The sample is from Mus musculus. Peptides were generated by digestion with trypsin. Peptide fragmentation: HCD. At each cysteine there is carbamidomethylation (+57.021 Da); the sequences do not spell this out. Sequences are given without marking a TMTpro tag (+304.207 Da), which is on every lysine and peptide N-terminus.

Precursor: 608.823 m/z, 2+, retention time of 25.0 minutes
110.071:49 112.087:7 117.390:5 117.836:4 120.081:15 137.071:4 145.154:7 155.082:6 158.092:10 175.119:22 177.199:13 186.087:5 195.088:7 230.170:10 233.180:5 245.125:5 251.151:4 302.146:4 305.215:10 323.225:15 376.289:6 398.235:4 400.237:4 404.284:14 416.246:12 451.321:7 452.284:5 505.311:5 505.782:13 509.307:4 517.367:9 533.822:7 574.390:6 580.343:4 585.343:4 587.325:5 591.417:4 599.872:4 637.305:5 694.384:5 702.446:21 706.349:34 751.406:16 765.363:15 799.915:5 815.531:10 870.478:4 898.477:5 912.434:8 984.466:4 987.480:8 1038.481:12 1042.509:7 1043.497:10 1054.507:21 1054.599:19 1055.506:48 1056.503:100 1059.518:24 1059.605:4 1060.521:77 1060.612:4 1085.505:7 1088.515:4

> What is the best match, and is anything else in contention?
FGAGGGFGSR, very strong

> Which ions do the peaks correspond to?
175.12 is y1, 751.41 is b6, 765.36 is y9, 120.08 is Imm-F, 158.09 is y1-NH3, 305.22 is tag ion, 112.09 is Imm-R-NH3, 694.38 is b5, 452.28 is b1, 898.48 is b7, 637.31 is y7, 245.13 is y2-NH3, 509.31 is b2, 302.15 is y3-NH3, 870.48 is a7, 580.34 is b3

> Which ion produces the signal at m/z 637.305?
Ion: y7. m/z: 637.305. Corresponds to the last 7 residues (GGGFGSR), charge 1+.

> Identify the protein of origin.
Keratin, type II cytoskeletal 1 (KRT1, P04264, Homo sapiens), residues 56 to 65.

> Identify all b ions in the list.
b1, b2, b3, b5, b6 and b7.